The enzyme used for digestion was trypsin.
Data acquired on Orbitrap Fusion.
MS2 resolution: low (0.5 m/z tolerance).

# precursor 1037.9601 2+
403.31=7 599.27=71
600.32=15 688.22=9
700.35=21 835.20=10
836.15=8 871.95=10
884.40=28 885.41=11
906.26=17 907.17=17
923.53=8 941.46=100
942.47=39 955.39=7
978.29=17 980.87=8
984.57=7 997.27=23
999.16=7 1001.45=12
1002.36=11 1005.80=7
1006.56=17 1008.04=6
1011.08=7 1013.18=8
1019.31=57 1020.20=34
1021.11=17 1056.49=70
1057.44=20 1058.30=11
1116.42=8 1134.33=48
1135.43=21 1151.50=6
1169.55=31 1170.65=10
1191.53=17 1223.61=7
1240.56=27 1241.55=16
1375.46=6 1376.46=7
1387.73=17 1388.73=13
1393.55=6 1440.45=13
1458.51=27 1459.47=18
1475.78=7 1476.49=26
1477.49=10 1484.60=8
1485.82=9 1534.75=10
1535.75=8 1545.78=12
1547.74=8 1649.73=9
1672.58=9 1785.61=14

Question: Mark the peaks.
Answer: 403.31 -> y3+ | 599.27 -> y5+ | 700.35 -> y6+ | 884.40 -> y8+ | 941.46 -> y9+ | 1056.49 -> y10+ | 1169.55 -> y11+ | 1240.56 -> y12+ | 1387.73 -> y13+ | 1534.75 -> y14+ | 1649.73 -> y15+ | 980.87 -> y17++ | 688.22 -> b5+ | 835.20 -> b6+ | 906.26 -> b7+ | 1019.31 -> b8+ | 1134.33 -> b9+ | 1375.46 -> b12+ | 1476.49 -> b13+ | 1672.58 -> b15+ | 1785.61 -> b16+ | 923.53 -> y9-H2O+ | 1151.50 -> y11-H2O+ | 1223.61 -> y12-NH3+ | 1001.45 -> b8-H2O+ | 1116.42 -> b9-H2O+ | 1458.51 -> b13-H2O+ | 600.32 -> y5+ isotope | 885.41 -> y8+ isotope | 942.47 -> y9+ isotope | 1020.20 -> b8+ isotope | 1057.44 -> y10+ isotope | 1135.43 -> b9+ isotope | 1170.65 -> y11+ isotope | 1241.55 -> y12+ isotope | 1388.73 -> y13+ isotope | 1459.47 -> b13-H2O+ isotope | 1477.49 -> b13+ isotope | 1535.75 -> y14+ isotope

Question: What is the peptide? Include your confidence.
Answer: DM(ox)YDFM(ox)ALDGPSTPVIDR (99%)

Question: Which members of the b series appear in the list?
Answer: b5, b6, b7, b8, b9, b12, b13, b15 and b16.

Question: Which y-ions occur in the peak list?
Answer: y3, y5, y6, y8, y9, y10, y11, y12, y13, y14, y15 and y17.

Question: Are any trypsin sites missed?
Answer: No site was missed.

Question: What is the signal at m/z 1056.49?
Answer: The peak at m/z 1056.49 is the ion y10+, which here means the last 10 residues (DGPSTPVIDR), charge 1+.